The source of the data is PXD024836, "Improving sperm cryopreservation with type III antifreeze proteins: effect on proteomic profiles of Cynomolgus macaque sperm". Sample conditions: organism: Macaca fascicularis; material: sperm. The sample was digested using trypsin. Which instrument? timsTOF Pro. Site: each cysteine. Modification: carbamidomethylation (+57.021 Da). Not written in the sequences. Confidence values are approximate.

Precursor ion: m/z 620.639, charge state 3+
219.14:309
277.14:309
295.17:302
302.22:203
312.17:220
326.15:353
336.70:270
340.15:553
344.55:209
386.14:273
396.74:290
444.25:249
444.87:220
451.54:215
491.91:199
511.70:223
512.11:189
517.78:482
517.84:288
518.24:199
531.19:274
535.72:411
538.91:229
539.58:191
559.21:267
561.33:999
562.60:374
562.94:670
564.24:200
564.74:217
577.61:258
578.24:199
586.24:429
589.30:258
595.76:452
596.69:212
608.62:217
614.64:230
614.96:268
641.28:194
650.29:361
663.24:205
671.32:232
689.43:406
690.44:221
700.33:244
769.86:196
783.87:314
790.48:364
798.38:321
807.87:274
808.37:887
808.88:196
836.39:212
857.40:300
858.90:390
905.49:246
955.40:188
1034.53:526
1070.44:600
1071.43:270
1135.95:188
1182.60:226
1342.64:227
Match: HRPQCFEDTKPAFVK [firm]
Chemical formula: C83H126N24O23S; Calculated mass: 1858.9148 Da
Fragment ions:
561.33: y5
808.37: b6-H2O
1070.44: b8
340.15: b5^2+
1034.53: y9
517.78: y9^2+
586.24: b9^2+
535.72: b8^2+
689.43: y6
790.48: y7
650.29: b10^2+
783.87: y13^2+
277.14: b2-NH3
857.40: b14^2+
807.87: b13^2+
386.14: internal-PQC
336.70: y6-NH3^2+
614.96: prec-NH3^3+
444.25: y8-H2O^2+
905.49: y8
671.32: y11^2+
614.64: prec-H2O^3+
641.28: b10-H2O^2+
955.40: b7